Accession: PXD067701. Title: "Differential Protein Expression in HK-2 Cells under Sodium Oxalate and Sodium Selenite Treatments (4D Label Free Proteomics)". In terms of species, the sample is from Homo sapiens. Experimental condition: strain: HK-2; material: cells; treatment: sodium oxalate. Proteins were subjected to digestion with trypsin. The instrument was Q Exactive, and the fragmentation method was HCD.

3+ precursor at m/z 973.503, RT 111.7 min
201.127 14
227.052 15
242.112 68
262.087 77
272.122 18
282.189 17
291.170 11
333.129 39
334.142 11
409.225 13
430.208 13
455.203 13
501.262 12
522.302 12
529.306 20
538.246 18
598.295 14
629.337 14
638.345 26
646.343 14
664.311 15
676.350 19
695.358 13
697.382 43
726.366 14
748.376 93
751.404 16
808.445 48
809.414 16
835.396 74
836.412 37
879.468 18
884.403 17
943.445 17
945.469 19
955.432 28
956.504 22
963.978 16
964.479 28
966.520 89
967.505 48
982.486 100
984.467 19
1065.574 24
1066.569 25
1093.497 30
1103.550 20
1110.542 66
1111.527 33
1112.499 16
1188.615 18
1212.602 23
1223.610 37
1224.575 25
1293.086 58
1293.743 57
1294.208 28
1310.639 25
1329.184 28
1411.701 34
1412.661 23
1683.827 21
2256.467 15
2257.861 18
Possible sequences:
- TC[Carbamidomethyl]APLAVLQ[Deamidated]GHSASITSLQFSPLC[Carbamidomethyl]SGSK	0.60
- TC[Carbamidomethyl]APLAVLQGHSASITSLQFSPLC[Carbamidomethyl]SGSK via the M+1 peak	0.20
A deamidated peptide is hard to tell from a heavier isotope of the unmodified one.
Peak annotations for the first candidate: y3 291.170, y7 748.376, y8 835.396, y9 982.486, y10 1110.542, y11 1223.610, y12 1310.639, y13 1411.701, y21++ 1103.550, y23++ 1188.615, y26++ 1329.184, b2 262.087, b3 333.129, y9-H2O 964.479, y10-NH3 1093.497, y18-NH3++ 945.469, b7-H2O 695.358, b8-H2O 808.445, p-H2O+++ 967.505